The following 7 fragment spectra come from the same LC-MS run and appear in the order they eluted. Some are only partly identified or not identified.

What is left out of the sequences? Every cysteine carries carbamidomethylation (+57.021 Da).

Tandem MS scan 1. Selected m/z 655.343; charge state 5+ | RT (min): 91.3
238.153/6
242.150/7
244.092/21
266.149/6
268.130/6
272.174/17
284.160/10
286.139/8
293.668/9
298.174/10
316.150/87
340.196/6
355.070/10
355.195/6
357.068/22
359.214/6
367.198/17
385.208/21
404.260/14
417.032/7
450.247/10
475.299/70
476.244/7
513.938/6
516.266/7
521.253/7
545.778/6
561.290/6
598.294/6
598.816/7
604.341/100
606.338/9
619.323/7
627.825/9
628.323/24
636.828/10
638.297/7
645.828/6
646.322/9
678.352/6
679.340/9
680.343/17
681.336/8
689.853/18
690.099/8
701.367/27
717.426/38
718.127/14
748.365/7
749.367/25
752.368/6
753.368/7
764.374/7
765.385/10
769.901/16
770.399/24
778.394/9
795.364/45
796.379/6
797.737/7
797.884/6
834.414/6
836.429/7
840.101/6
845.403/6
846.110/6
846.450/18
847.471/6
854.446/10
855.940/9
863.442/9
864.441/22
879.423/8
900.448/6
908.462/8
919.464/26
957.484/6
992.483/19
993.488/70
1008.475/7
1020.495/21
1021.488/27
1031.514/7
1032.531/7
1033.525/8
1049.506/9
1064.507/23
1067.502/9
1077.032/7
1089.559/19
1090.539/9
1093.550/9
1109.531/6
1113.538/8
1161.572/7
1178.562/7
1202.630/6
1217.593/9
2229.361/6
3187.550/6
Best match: VTTTIGYGSPNKANTAGVHGAALGGEEIEATRK selected as M+2 - 0.85
Order not shown by the fragments: V1-S9, N11-A13, N14-V18, G20-A22, G25-E27, T31-K33
Assigned peaks:
404.260,y3
475.299,y4
238.153,y4(2+)
604.341,y5
717.426,y6
359.214,y6(2+)
1032.531,y9
1089.559,y10
1202.630,y11
701.367,y14(2+)
769.901,y15(2+)
765.385,y23(3+)
797.737,y24(3+)
645.828,b13(2+)
293.668,y5-H2O(2+)
957.484,y8-H2O
628.323,y12-H2O(2+)
284.160,b3-H2O
385.208,b4-H2O
636.828,b13-H2O(2+)
242.150,int ALG
244.092,int GGE
340.196,int PNK
770.399,y15(2+) 13C
1033.525,y9 13C

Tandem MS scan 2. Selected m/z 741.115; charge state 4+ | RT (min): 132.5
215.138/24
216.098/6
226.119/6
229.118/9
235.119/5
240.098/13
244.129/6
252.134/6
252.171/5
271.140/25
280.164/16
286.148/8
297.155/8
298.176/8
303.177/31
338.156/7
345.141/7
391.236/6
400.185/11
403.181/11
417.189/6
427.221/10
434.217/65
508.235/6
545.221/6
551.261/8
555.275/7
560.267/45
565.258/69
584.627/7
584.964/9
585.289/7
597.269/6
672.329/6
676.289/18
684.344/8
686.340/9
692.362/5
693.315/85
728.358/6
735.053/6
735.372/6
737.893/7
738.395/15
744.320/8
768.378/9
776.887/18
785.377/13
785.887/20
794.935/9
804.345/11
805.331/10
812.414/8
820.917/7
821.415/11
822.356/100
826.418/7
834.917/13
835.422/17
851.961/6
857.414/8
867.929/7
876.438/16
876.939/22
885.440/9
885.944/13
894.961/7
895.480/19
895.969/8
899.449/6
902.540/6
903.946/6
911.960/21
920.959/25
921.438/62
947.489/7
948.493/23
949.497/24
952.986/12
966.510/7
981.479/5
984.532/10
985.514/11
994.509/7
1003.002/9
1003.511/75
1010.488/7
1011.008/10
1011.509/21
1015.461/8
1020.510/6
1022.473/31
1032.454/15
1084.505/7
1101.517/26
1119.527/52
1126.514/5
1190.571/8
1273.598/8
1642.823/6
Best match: AQAETNEIKGHYLN(+0.98)VTAPTVEEMMKR - 0.25
Assigned peaks:
271.140,b3
400.185,b4
744.320,b7
857.414,b8
985.514,b9
728.358,b13(2+)
785.887,b14(2+)
835.422,b15(2+)
885.944,b16(2+)
921.438,b17(2+)
1020.510,b19(2+)
403.181,y6-H2O(2+)
597.269,b6-H2O
776.887,b14-H2O(2+)
826.418,b15-H2O(2+)
876.939,b16-H2O(2+)
1011.509,b19-H2O(2+)
1190.571,b22-NH3(2+)

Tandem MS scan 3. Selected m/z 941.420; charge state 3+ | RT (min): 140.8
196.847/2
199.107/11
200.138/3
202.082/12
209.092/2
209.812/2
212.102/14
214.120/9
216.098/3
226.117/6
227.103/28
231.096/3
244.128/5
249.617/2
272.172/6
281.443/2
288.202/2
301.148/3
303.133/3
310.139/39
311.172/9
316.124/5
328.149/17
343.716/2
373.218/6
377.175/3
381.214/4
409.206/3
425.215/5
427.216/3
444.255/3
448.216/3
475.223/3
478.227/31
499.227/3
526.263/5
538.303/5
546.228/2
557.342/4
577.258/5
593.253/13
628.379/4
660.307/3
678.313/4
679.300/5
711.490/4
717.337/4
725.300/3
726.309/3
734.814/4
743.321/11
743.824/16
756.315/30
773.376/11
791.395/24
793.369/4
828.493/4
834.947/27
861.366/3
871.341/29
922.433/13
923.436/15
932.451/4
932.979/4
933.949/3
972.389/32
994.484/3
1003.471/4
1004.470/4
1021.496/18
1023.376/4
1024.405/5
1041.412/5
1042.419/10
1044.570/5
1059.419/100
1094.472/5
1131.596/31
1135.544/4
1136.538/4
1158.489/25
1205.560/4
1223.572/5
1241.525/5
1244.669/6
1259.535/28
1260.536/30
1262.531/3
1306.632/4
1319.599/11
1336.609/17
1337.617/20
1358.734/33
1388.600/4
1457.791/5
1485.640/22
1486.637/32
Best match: DKGFETIMVNSNPETVSTDYDTSDR selected as M+1 - 0.80; or DKGFETIMVN(+0.98)SNPETVSTDYDTSDR - 0.15
Either deamidation, or the instrument picked a heavier isotope.
Assigned peaks under the best match:
377.175,y3
478.227,y4
593.253,y5
756.315,y6
871.341,y7
972.389,y8
1059.419,y9
1158.489,y10
1259.535,y11
1388.600,y12
1485.640,y13
743.321,y13(2+)
244.128,b2
301.148,b3
448.216,b4
577.258,b5
678.313,b6
791.395,b7
922.433,b8
1021.496,b9
1135.544,b10
1336.609,b12
717.337,b13(2+)
1041.412,y9-H2O
1241.525,y11-H2O
734.814,y13-NH3(2+)
226.117,b2-H2O
227.103,b2-NH3
216.098,b4-NH3(2+)
660.307,b6-H2O
773.376,b7-H2O
1004.470,b9-NH3
1205.560,b11-NH3
1319.599,b12-NH3
202.082,int NS
212.102,int NP
214.120,int VN
231.096,int ET
310.139,int PET-H2O
316.124,int NSN
328.149,int PET
427.216,int PETV
475.223,int ETIM
743.824,y13(2+) 13C
923.436,b8 13C
1042.419,y9-H2O 13C
1136.538,b10 13C
1260.536,y11 13C
1337.617,b12 13C
1486.637,y13 13C

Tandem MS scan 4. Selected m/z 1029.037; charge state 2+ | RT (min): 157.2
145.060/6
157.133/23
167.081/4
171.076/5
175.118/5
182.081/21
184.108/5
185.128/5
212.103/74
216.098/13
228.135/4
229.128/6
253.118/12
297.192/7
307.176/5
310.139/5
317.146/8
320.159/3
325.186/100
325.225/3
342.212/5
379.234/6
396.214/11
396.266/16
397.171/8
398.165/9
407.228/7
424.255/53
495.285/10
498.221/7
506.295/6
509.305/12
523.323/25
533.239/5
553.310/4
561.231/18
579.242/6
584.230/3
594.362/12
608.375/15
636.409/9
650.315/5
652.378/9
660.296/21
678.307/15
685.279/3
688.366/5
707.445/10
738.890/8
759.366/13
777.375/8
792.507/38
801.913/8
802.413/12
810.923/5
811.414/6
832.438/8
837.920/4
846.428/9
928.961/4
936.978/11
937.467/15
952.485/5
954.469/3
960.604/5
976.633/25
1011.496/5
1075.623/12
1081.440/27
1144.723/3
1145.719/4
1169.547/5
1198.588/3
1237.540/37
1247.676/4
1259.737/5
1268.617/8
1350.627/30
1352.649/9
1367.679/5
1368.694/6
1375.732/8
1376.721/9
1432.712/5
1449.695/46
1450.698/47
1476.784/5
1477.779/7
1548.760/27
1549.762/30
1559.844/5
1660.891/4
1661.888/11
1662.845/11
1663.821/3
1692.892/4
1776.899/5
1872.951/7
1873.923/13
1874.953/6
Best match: AIPNLVVIRPADGNETSGAY - 0.99
Order not shown by the fragments: A1-I2, P3-L5, P10-A11, G13-E15
Assigned peaks:
182.081,y1
253.118,y2
310.139,y3
397.171,y4
498.221,y5
1081.440,y11
1237.540,y12
1350.627,y13
1449.695,y14
1548.760,y15
1872.951,y18
936.978,y18(2+)
185.128,b2
509.305,b5
608.375,b6
707.445,b7
976.633,b9
1144.723,b11
1259.737,b12
1559.844,b15
1660.891,b16
157.133,a2
216.098,int SGA
317.146,int TSGA
325.186,int IPN
424.255,int PNLV
523.323,int PNLVV
584.230,int PADGNE
636.409,int PNLVVI
1450.698,y14 13C
1549.762,y15 13C

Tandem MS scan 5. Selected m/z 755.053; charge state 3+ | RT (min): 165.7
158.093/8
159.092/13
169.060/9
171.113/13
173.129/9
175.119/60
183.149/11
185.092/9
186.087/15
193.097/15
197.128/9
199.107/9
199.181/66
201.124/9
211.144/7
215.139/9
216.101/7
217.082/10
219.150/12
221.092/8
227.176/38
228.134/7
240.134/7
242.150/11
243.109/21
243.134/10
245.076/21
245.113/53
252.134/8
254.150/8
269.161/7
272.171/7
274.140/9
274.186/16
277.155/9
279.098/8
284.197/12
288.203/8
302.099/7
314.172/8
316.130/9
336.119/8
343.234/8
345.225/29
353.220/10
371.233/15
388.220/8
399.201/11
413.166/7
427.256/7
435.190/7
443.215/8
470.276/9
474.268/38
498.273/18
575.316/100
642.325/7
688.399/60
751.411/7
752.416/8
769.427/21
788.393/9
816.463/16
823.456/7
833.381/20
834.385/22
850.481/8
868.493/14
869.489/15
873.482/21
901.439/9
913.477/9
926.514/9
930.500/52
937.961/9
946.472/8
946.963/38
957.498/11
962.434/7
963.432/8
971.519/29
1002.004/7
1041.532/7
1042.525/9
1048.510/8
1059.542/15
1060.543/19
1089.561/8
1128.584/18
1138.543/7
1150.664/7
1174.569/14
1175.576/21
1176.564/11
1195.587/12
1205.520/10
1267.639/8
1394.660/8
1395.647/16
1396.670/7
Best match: LIGSPPGFVGYDEGGQLTEAVR selected as M+1 - 0.99
Order not shown by the fragments: P5-F8, G10-Y11
Assigned peaks:
175.119,y1
274.186,y2
345.225,y3
474.268,y4
575.316,y5
688.399,y6
816.463,y7
873.482,y8
930.500,y9
1059.542,y10
1174.569,y11
1394.660,y13
946.472,y18(2+)
227.176,b2
284.197,b3
371.233,b4
769.427,b8
868.493,b9
158.093,y1-NH3
913.477,y9-NH3
1041.532,y10-H2O
1042.525,y10-NH3
937.961,y18-NH3(2+)
353.220,b4-H2O
751.411,b8-H2O
850.481,b9-H2O
199.181,a2
343.234,a4
171.113,int IG
185.092,int SP
186.087,int GQ
193.097,int GY-CO
197.128,int LT-H2O
215.139,int LT
217.082,int DE-CO
221.092,int GY
242.150,int QL
243.109,int GGQ
245.076,int DE
252.134,int PPG
279.098,int YD
302.099,int DEG
336.119,int GYD
399.201,int PPGF
435.190,int VGYD
498.273,int PPGFV
752.416,b8-H2O 13C
869.489,b9 13C
1060.543,y10 13C
1175.576,y11 13C

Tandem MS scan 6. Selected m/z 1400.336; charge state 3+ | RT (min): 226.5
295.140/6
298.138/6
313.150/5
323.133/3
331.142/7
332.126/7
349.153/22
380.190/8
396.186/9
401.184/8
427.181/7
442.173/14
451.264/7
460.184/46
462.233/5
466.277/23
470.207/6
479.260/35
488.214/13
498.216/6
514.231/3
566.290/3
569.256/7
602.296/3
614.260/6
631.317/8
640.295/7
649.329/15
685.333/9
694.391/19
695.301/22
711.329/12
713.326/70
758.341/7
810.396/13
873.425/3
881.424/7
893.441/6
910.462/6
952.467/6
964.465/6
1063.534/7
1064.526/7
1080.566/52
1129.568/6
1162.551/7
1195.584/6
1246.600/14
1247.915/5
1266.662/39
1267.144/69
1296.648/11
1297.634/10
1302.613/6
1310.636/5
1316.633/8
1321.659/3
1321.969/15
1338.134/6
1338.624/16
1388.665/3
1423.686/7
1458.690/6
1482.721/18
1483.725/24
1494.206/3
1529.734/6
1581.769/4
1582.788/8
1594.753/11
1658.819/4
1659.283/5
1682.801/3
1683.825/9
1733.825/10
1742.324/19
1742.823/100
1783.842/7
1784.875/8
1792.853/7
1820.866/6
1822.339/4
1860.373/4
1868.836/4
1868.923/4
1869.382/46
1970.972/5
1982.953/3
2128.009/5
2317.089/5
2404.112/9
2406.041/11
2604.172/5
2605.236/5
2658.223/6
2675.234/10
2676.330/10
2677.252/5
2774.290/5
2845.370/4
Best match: M(+15.99)SPQPGVPAEEAAAAVAAESSTGTWTTVWTDGLTDLDRYK selected as M+3 - 0.90
Order not shown by the fragments: M1-P3, P5-G6, E10-T22, G23-T27, G32-L33, T34-D35, L36-D37, R38-K40
Assigned peaks:
466.277,y3
694.391,y5
910.462,y7
1080.566,y9
1195.584,y10
1296.648,y11
1482.721,y12
1581.769,y13
2128.009,y18
1064.526,y18(2+)
1742.324,y33(2+)
1868.923,y36(2+)
332.126,b3
460.184,b4
614.260,b6
713.326,b7
810.396,b8
881.424,b9
893.441,y7-NH3
1063.534,y9-NH3
1733.825,y33-NH3(2+)
1860.373,y36-NH3(2+)
396.186,b4-CH4SO
442.173,b4-H2O
649.329,b7-CH4SO
685.333,a7
295.140,int SPQ-H2O
298.138,int PAE
313.150,int SPQ
380.190,int PQPG
427.181,int PAEE
479.260,int PQPGV
498.216,int PAEEA
569.256,int PAEEAA
1483.725,y12 13C
1742.823,y33(2+) 13C

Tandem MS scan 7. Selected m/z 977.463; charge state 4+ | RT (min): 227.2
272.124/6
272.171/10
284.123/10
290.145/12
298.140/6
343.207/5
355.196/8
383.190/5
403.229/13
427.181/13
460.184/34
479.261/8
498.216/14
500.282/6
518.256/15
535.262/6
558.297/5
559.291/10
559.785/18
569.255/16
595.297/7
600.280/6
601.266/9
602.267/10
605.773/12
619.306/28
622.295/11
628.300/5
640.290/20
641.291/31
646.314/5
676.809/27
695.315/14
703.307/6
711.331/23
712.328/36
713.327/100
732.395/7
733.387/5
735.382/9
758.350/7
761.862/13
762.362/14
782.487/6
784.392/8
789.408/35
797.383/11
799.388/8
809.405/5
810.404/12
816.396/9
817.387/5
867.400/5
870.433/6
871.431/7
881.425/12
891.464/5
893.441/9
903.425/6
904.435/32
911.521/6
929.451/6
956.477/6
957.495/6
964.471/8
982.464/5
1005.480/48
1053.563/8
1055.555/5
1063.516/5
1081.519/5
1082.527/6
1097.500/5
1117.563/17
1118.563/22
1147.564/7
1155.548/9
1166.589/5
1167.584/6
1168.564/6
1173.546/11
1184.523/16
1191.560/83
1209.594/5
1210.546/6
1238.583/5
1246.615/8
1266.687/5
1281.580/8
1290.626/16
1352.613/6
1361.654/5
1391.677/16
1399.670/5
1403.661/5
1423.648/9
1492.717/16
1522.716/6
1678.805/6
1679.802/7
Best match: M(+15.99)SPQPGVPAEEAAAAVAAESSTGTWTTVWTDGLTDLDR selected as M+2 - 0.99
Order not shown by the fragments: M1-Q4, P5-V7, P8-A9, E10-A12, A17-T24, G32-L33, D37-R38
Assigned peaks:
290.145,y2
403.229,y3
518.256,y4
619.306,y5
789.408,y7
904.435,y8
1005.480,y9
1191.560,y10
1290.626,y11
1391.677,y12
1492.717,y13
1678.805,y14
460.184,b4
713.327,b7
881.425,b9
1210.546,b12
1281.580,b13
1352.613,b14
1423.648,b15
1522.716,b16
1173.546,y10-H2O
695.315,b7-H2O
272.124,int EAA
298.140,int PAE
427.181,int PAEE
479.261,int PQPGV
498.216,int PAEEA
569.255,int PAEEAA
1679.802,y14 13C

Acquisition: Stable isotope probing with 13C-bicarbonate combined with metaproteomics was used to follow carbon transfer from the cyanobacterium Candidatus Phormidium alkaliphilum to heterotrophic members of an alkaliphilic soda-lake consortium. Cultures from a stirred photobioreactor received 2% 13C bicarbonate under a 16:8 h light:dark cycle. Samples were taken initially and at the end of each day and night over two days. Recorded for this sample: organism: cyanobacterial consortium (Candidatus Phormidium alkaliphilum with heterotrophic bacteria); material: cell pellet; treatment: 13C-bicarbonate (2% 13C); setting: stirred photobioreactor, 16:8 h light:dark. The protease here was trypsin. Which instrument and fragmentation? Q Exactive and HCD.